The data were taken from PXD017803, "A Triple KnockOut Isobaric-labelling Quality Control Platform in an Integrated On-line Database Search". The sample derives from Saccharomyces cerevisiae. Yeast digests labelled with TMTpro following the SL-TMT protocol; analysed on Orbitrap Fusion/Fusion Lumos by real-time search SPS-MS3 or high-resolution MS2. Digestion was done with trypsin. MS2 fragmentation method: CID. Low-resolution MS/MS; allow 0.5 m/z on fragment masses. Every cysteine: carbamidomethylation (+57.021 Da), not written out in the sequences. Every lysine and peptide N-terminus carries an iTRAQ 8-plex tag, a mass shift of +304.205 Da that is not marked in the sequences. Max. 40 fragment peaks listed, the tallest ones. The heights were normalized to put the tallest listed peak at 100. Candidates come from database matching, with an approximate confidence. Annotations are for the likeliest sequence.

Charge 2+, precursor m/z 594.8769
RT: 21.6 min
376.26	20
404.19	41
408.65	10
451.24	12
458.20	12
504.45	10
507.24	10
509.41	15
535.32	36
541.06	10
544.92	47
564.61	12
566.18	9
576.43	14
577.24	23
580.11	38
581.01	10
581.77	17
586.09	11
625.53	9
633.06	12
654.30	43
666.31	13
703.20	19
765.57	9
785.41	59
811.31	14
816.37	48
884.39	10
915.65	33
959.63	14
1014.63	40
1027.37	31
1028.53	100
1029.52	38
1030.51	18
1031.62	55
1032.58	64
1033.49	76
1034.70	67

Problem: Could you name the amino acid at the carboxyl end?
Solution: R (arginine).

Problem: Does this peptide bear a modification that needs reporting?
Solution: No, nothing to report.

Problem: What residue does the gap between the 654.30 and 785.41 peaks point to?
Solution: A residue mass of 131.04, that of methionine (M), matches the observed gap of 131.11.

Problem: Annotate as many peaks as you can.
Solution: 654.30 [y6], 785.41 [y7 +M], 404.19 [b1 +V], 535.32 [b2 +M], 703.20 [b4 +PA], 816.37 [b5 +I], 915.65 [b6 +V], 1014.63 [b7 +V], 376.26 [a1], 507.24 [a2], 586.09 [precursor-H2O²⁺]

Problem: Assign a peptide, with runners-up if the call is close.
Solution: VMPAIVVR 0.99